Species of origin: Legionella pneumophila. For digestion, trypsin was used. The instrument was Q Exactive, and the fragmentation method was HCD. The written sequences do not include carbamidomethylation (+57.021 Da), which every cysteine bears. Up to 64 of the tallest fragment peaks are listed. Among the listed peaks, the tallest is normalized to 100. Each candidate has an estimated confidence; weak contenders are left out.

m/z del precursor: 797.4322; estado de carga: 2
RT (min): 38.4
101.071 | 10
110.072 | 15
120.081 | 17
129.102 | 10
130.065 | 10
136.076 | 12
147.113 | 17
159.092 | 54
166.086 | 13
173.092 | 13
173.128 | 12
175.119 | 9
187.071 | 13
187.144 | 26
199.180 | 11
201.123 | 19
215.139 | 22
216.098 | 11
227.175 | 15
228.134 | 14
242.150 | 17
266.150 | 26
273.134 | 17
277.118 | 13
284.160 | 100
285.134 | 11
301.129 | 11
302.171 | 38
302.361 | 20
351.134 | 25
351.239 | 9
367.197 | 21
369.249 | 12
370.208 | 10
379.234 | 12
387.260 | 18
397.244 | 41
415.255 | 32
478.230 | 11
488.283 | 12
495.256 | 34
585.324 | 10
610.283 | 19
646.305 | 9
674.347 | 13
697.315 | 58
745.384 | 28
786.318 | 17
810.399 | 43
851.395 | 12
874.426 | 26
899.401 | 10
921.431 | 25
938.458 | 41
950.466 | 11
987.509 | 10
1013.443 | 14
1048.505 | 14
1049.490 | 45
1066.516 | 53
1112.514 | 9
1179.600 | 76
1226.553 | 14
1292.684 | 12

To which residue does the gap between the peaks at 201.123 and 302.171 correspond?
Peak-to-peak difference 101.048; matches threonine (T), residue mass 101.048.

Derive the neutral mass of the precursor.
The m/z less the proton mass (1.00728), all multiplied by 2, is 1592.850 Da.

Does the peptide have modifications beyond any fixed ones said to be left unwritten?
The answer is no.

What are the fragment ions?
y1 +K (147.113), y3 +GY (367.197), y4 +Q (495.256), y5 +D (610.283), y6 +S (697.315), y7 +L (810.399), y8 +Q (938.458), y9 +Q (1066.516), y10 +L (1179.600), y11 +I (1292.684), b2 +LS (201.123), b3 +T (302.171), b4 +I (415.255), y1-H2O (129.102), y4-NH3 (478.230), y8-NH3 (921.431), y9-H2O (1048.505), y9-NH3 (1049.490), b3-H2O (284.160), b4-H2O (397.244), a2 (173.128), a4 (387.260), int TI-CO (187.144), int IL-CO (199.180), int TI (215.139), int IL (227.175), int LQ (242.150), int LQQ (370.208), imm. Q (101.071), imm. Y (136.076)

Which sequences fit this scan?
LSTILQQLSDQGYK
Match probability: 0.99

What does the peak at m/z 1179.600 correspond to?
The ion y10 gives the peak at m/z 1179.600; it corresponds to the last 10 residues (LQQLSDQGYK), charge 1+.